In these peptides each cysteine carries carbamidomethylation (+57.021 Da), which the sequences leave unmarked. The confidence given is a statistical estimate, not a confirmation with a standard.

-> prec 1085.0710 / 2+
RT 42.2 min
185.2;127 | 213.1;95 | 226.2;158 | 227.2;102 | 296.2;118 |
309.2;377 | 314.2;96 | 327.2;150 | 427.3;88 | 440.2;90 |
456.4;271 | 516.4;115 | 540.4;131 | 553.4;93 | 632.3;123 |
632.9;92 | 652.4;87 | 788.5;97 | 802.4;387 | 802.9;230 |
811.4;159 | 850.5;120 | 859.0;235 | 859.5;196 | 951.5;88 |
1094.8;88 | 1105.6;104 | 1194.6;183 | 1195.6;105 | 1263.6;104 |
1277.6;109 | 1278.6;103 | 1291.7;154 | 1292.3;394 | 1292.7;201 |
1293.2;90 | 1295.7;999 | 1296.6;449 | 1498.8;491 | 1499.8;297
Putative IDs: {"ISILDEPDSGLDIDAVQAVAK": "tentative, 60%"}
Measured neutral mass: 2168.127 Da
Assigned peaks: 296.2 = b_3-18, 314.2 = b_3, 427.3 = b_4, 516.4 = y_5, 1498.8 = y_15, 1499.8 = y_15+i

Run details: Biological source: Nitrosopumilus maritimus SCM1. Enzyme: trypsin. Which instrument? Orbitrap Fusion. Expect fragment mass errors of up to 0.5 m/z.